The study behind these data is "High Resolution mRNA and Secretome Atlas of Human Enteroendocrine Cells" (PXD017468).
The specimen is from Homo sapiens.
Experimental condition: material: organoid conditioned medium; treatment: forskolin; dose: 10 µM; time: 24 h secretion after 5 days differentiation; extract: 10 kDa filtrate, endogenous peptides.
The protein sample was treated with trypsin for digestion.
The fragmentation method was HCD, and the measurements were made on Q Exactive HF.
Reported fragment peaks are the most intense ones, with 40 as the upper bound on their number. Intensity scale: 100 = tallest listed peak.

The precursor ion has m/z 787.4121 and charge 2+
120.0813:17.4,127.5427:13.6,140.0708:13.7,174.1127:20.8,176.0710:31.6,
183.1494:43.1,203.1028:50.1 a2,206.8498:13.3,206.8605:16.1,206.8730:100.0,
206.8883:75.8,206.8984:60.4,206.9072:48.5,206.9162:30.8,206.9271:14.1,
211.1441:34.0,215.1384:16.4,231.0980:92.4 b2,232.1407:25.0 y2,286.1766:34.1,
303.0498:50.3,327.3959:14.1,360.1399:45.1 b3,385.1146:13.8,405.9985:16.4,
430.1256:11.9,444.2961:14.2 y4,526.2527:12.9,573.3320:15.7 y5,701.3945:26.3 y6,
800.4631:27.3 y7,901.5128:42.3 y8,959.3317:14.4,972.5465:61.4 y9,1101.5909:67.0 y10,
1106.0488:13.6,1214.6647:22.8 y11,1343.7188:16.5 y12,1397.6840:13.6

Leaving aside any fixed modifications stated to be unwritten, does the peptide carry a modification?
No, nothing to report.

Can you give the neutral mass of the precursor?
In daltons, 1572.810, from (m/z − 1.00728) × 2.

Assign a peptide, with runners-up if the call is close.
1) TEELEATVQEVLGR (almost certain, 99%)

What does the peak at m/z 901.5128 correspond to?
The peak at m/z 901.5128 belongs to y8, i.e. the last 8 residues (TVQEVLGR), charge 1+.

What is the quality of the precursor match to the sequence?
Calculation gives m/z 787.4070, hence an error of +6.4 ppm.

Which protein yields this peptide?
Small integral membrane protein 22 (SMIM22, K7EJ46), residues 5 to 18.

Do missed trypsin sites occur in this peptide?
No site was missed.